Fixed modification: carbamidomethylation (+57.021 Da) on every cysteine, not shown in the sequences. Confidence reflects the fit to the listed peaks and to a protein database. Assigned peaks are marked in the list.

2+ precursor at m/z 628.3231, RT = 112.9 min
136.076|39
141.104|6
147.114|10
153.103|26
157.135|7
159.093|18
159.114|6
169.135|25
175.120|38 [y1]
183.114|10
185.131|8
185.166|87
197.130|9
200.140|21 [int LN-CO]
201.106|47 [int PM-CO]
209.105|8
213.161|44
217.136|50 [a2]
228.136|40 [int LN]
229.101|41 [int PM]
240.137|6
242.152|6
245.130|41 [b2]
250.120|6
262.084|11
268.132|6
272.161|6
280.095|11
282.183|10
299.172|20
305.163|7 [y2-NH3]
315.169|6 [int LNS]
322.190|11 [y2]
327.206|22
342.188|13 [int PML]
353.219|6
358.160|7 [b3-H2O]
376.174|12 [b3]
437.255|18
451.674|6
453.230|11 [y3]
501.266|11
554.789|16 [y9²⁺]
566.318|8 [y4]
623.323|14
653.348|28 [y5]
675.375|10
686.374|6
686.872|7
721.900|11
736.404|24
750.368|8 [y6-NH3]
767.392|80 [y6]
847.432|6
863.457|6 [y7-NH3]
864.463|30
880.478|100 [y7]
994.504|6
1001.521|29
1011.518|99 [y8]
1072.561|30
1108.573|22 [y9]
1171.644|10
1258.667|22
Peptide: FPMLNSLMFR
Confidence in the match: confident, 99%
Modified residues: none | Elemental formula: C58H90N14O13S2 | Bonds covered: 9 of 9 | Organism: Bombyx mori | Observed mass: 1254.632 Da | Residues whose order the peaks leave open: none

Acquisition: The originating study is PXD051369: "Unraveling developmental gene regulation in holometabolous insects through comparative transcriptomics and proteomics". Organism: Bombyx mori. Protein cleavage by trypsin. Run on Orbitrap Exploris 480, fragmented with HCD.